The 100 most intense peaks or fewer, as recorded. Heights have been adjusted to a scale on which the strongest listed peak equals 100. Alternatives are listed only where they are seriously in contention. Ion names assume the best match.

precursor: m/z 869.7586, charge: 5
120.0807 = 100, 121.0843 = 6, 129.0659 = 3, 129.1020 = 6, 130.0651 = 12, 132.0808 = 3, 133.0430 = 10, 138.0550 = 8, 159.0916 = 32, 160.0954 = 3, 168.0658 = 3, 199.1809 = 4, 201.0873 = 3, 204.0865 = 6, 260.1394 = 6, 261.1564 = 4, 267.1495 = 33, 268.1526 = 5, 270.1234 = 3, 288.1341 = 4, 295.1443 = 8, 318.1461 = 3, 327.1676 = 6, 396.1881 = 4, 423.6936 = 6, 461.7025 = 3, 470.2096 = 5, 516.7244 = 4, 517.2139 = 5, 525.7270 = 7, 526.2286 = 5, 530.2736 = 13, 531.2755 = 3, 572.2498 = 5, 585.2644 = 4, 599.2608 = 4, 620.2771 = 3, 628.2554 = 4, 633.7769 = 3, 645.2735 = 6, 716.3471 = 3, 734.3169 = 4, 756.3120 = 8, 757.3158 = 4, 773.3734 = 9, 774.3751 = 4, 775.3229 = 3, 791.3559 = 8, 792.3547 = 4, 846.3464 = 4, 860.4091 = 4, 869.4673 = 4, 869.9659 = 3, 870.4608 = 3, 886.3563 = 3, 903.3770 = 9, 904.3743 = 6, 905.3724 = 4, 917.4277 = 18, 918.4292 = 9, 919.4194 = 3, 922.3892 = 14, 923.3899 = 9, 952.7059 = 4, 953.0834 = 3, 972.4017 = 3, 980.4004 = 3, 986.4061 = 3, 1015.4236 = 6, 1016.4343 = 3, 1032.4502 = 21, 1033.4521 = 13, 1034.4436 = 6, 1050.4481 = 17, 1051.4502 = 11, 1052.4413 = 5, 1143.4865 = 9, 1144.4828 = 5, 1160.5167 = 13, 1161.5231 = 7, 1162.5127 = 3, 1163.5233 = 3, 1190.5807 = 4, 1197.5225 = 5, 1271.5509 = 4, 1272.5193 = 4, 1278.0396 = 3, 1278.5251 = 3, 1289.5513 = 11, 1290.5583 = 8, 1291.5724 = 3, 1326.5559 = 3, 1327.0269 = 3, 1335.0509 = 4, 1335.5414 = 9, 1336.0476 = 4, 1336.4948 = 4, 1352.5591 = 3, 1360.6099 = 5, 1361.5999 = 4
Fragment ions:
m/z 261.1564: y2+ +NK
m/z 318.1461: y4++ +WM[+57.0215]
m/z 295.1443: b2+ +FF
m/z 396.1881: b3+ +T
m/z 620.2771: b5+ +SH
m/z 734.3169: b6+ +N
m/z 791.3559: b7+ +G
m/z 922.3892: b8+ +M
m/z 461.7025: b8++
m/z 1050.4481: b9+ +Q
m/z 525.7270: b9++
m/z 1197.5225: b10+ +F
m/z 599.2608: b10++
m/z 1015.4236: b17++
m/z 129.1020: y1-H2O+
m/z 1032.4502: b9-H2O+
m/z 516.7244: b9-H2O++
m/z 517.2139: b9-NH3++
m/z 633.7769: b11-H2O++
m/z 267.1495: a2+
m/z 201.0873: int. AE
m/z 260.1394: int. TW-CO
m/z 270.1234: int. TW-H2O
m/z 288.1341: int. TW
m/z 120.0807: immonium F
m/z 133.0430: immonium C(cam)
m/z 159.0916: immonium W
m/z 121.0843: immonium F 13C
m/z 160.0954: immonium W 13C
m/z 268.1526: a2+ 13C
m/z 526.2286: b9++ 13C
m/z 792.3547: b7+ 13C
m/z 923.3899: b8+ 13C
m/z 1033.4521: b9-H2O+ 13C
m/z 1051.4502: b9+ 13C
Best candidate: FFTSHNGMQFSTWDNDNDKFEGNC[+57.0215]AEQDGSGWWM[+57.0215]NK
Confidence in the match: very low
Other possibilities: FFTSHNGMQFSTWDNDNDKFEGNC[+57.0215]AE[+57.0215]QDGSGWWMNK (very low); FFTSHNGMQFSTWDNDNDKFE[+57.0215]GNC[+57.0215]AEQDGSGWWMNK (very low)

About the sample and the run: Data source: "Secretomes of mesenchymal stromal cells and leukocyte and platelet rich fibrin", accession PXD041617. The sample analysed here came from Homo sapiens. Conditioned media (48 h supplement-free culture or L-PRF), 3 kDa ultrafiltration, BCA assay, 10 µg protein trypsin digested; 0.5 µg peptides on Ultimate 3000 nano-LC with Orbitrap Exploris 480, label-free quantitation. The protease used was trypsin. The experiment used HCD for fragmentation.